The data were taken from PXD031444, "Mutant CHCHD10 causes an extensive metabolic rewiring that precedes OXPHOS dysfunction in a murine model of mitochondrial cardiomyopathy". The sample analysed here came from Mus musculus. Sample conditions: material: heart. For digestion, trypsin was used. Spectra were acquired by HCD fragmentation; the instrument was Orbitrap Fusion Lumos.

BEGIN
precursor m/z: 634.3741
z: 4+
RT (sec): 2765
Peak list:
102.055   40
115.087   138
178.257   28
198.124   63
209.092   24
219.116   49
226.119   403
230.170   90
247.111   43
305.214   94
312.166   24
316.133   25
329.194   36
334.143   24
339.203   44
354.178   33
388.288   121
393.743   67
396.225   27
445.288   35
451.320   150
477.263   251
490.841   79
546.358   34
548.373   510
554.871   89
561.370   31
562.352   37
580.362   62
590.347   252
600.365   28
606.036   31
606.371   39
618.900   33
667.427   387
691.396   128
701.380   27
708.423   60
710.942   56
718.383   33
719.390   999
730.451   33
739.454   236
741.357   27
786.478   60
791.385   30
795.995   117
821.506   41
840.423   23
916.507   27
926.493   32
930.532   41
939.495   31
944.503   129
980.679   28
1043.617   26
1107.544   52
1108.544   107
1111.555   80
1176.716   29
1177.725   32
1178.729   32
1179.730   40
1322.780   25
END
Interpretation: [TMTpro]-GDLEPQLGSPQQK[TMTpro]PK[TMTpro]
Certainty: 0.99
Mass error: -0.5 ppm
Explained intensity: 76%
Bond coverage: 12 of 14
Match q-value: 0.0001
Protein: von Willebrand factor A domain-containing protein 8 (Vwa8, Q8CC88)
Location: 1699-1713
Organism: Mus musculus
Residues the ladder does not order: G1-D2, P5-Q6
Explained peaks: 102.055 is imm E, 198.124 is internal PQ-CO, 226.119 is internal PQ, 305.214 is tag ion, 339.203 is internal PQL, 354.178 is internal PQQ, 396.225 is internal PQLG, 445.288 is y6+++, 451.320 is y1+, 477.263 is b2+, 490.841 is y3++, 546.358 is y4-NH3++, 548.373 is y2+, 554.871 is y4++, 561.370 is internal QK[TMTpro], 562.352 is a3+, 590.347 is b3+, 606.036 is y11+++, 606.371 is y11+++ isotope, 618.900 is y5++, 667.427 is y6++, 691.396 is a4+, 701.380 is b4-H2O+, 710.942 is y7++, 719.390 is b4+, 730.451 is y8-H2O++, 739.454 is y8++, 786.478 is internal PQQK[TMTpro], 795.995 is y9++, 916.507 is a6+, 926.493 is b6-H2O+, 944.503 is b6+, 980.679 is y3+
Probable second peptide in the scan: [TMTpro]-FC[Carbamidomethyl]EVVPGR (2+), giving 329.194 is y3+, 741.357 is b3+, 840.423 is b4+, 939.495 is b5+